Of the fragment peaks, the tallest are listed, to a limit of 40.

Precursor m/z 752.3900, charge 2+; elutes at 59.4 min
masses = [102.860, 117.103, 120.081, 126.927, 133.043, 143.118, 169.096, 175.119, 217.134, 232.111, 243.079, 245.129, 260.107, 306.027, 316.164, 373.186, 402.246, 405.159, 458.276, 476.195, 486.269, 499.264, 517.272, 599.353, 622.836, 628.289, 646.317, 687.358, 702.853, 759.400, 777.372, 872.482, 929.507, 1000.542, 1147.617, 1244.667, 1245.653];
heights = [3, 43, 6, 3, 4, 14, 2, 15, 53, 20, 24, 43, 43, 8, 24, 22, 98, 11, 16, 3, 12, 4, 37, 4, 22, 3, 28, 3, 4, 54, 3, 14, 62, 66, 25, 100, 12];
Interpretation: VC(cam)PFAGILEN(deam)GAVR
Confidence in the match: 99%
PTMs: carbamidomethylation on C2 and deamidation on N10
Elemental formula: C66H106N18O20S
Precursor mass error: +6.8 ppm
Explained intensity: 85%
Bonds covered: 11 of 13
Protein match: Beta-2-glycoprotein 1 (APOH, P02749)
Residues: 83-96
Residues whose order the peaks leave open: G11-V13
Annotated peaks:
175.119 y1
402.246 y4
517.272 y5
646.317 y6
759.400 y7
872.482 y8
929.507 y9
1000.542 y10
1147.617 y11
1244.667 y12
622.836 y12(2+)
702.853 y13(2+)
260.107 b2
232.111 a2
217.134 int PF-CO
245.129 int PF
316.164 int PFA
373.186 int PFAG
405.159 int C(cam)PF
476.195 int C(cam)PFA
486.269 int PFAGI
599.353 int PFAGIL
120.081 F immonium
133.043 C(cam) immonium

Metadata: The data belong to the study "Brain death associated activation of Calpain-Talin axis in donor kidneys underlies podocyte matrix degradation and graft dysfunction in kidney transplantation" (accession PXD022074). The sample comes from Homo sapiens. Recorded for this sample: run type: fraction series; material: kidney cortex biopsy, pooled; fraction: gel slice 13. The peptides come from proteins digested with trypsin. Recorded on Q Exactive HF.